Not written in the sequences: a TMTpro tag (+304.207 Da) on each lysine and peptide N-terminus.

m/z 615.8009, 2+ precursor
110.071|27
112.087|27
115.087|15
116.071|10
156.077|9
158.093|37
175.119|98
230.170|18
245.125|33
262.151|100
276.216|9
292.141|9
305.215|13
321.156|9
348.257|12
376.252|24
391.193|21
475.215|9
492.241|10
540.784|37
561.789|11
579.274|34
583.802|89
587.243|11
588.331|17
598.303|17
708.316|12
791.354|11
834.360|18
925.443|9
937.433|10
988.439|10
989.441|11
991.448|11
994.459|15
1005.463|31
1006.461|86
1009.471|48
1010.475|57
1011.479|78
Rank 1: AM[Oxidation]ESTESR - confident
Modified residues: oxidation on M2
Formula: C42[13C]7H84N12[15N]2O20S
Calculated mass: 1229.5883 Da
Precursor mass error: -0.8 ppm
Intensity explained: 49%
Bond coverage: 7 of 7
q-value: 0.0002
Organism: Homo sapiens
Precursor neutral mass: 1229.587 Da
Stretches of unproven order: none
Ion assignments: 175.119 y(1); 262.151 y(2); 391.193 y(3); 492.241 y(4); 579.274 y(5); 708.316 y(6); 376.252 b(1); 158.093 y(1)-NH3; 245.125 y(2)-NH3; 475.215 y(4)-NH3; 791.354 y(7)-CH4SO; 588.331 b(3)-CH4SO; 348.257 a(1); 583.802 prec-CH4SO++; 112.087 R-NH3 immonium; 305.215 tag ion

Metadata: The sample material stems from Homo sapiens. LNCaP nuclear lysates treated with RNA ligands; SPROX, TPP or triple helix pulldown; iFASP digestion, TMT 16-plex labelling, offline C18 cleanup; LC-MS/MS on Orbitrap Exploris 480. Sample conditions: strain: LNCaP; material: nuclear lysate. enzyme=trypsin. Acquisition details: instrument Orbitrap Exploris 480, fragmentation HCD.